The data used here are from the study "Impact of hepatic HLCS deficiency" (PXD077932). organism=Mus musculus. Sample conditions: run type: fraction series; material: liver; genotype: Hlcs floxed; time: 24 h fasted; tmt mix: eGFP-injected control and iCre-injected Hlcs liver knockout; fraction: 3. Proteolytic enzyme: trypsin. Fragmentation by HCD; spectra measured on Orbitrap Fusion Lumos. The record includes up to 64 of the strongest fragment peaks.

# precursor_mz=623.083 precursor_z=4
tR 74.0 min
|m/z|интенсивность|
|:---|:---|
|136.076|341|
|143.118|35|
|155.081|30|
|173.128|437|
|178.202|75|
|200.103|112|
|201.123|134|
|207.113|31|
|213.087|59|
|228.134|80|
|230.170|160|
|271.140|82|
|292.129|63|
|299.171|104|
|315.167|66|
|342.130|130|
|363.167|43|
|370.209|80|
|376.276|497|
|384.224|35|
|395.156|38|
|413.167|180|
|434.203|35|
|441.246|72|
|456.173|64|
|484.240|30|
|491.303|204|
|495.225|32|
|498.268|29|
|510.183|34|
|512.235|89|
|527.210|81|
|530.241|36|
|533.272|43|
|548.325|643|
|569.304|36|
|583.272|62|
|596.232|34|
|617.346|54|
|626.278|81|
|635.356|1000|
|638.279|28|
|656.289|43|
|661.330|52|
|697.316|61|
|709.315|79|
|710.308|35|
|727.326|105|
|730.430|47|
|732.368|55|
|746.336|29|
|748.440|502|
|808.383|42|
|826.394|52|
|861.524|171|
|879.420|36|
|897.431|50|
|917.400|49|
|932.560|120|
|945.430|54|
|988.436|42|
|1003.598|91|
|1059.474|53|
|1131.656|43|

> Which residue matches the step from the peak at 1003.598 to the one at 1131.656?
They sit 128.058 apart, and that matches glutamine (Q) (residue mass 128.059).

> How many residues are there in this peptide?
The peptide is 23 residues long.

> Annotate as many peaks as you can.
y1+ at 376.276 | y2+ at 491.303 | y3+ at 548.325 | y4+ at 635.356 | y5+ at 748.440 | y6+ at 861.524 | y7+ at 932.560 | y8+ at 1003.598 | y9+ at 1131.656 | b2+ at 201.123 | b3+ at 315.167 | b6+ at 656.289 | b7+ at 727.326 | b8+ at 826.394 | b9+ at 897.431 | y4-H2O+ at 617.346 | y5-H2O+ at 730.430 | b6-H2O+ at 638.279 | b7-H2O+ at 709.315 | b8-H2O+ at 808.383 | b9-H2O+ at 879.420 | a2+ at 173.128 | int QA at 200.103 | int PD at 213.087 | int IN at 228.134 | int QAA at 271.140 | int AYG at 292.129 | int AVQ at 299.171 | int PDE at 342.130 | int AYGA at 363.167 | int AAVQ at 370.209 | int QAAI at 384.224 | int PDEA at 413.167 | int NPDE at 456.173 | int PDEAV at 512.235 | int PDEAVA at 583.272 | Imm-Y at 136.076 | cleaved tag at 230.170

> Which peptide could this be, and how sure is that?
SINPDEAVAYGAAVQAAILSGDK[TMT6plex], secure, 99%

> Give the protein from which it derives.
Heat shock cognate 71 kDa protein (Hspa8, P63017), residues 362 to 384.

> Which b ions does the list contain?
b2, b3, b6, b7, b8 and b9.

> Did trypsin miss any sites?
No missed sites.

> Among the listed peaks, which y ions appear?
y1, y2, y3, y4, y5, y6, y7, y8 and y9.